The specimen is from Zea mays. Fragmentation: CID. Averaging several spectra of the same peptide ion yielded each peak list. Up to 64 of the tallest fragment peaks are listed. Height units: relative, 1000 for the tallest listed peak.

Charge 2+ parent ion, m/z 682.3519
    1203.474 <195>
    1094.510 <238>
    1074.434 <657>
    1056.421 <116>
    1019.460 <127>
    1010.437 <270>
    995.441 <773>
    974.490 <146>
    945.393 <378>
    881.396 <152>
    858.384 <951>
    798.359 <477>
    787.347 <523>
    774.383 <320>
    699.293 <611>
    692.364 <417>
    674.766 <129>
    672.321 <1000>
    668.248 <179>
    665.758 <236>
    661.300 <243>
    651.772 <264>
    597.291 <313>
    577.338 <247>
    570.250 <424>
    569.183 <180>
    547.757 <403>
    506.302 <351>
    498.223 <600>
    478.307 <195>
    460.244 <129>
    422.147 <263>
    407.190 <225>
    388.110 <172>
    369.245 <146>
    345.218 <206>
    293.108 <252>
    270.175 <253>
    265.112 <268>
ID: AVVVHADPDDLGR
P(correct): 99%
Mods: none
Molecular formula: C58H94N18O20
Theoretical neutral mass: 1362.6892 Da
Share of listed intensity explained: 53%
Stretches of unproven order: A1-V2, P8-D9, L11-R13
Identified fragments: 672.321 [y6+], 858.384 [y8+], 995.441 [y9+], 498.223 [y9++], 787.347 [y7+], 692.364 [b7+], 547.757 [y10++], 506.302 [b5+], 597.291 [y11++], 270.175 [b3+], 577.338 [b6+], 1094.510 [y10+], 345.218 [y3+], 478.307 [a5+], 369.245 [b4+], 460.244 [y4+], 1019.460 [b10+]